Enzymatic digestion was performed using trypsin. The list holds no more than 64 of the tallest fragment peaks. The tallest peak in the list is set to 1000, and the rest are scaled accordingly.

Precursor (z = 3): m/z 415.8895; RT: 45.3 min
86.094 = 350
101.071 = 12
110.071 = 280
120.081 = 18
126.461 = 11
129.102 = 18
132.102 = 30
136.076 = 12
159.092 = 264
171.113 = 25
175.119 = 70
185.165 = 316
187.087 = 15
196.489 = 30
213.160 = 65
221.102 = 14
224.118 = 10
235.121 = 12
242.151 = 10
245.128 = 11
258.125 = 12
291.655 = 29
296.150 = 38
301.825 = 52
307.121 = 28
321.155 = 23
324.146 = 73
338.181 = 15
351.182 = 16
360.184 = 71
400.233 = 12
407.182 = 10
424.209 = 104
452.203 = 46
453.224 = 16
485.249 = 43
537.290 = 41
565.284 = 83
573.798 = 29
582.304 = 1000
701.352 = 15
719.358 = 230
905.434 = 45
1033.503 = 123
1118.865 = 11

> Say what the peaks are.
mz,ion
175.119,y1 +R
338.181,y2 +Y
485.249,y3 +F
582.304,y4 +P
291.655,y4^2
719.358,y5 +H
360.184,y5^2
905.434,y6 +W
453.224,y6^2
1033.503,y8 +GA
573.798,y9^2 +L
213.160,b2 +VL
321.155,y2-NH3
565.284,y4-NH3
185.165,a2
171.113,internal LG
242.151,internal LGA
245.128,internal PF
258.125,internal AW
296.150,internal WH-CO
324.146,internal WH
452.203,internal GAWH
86.094,imm. L/I
110.071,imm. H
120.081,imm. F
136.076,imm. Y
159.092,imm. W

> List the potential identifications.
VLGAWHPFYR [almost certain, 99%]

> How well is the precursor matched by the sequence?
Error +1.0 ppm vs. calculated m/z 415.8891.

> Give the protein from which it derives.
alpha-glucosidase (SMACR_08660, A0A8S8ZKC9), residues 612 to 621.

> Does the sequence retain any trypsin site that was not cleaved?
No missed sites.

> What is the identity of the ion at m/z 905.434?
The m/z 905.434 peak is y6, meaning the last 6 residues (WHPFYR), charge 1+.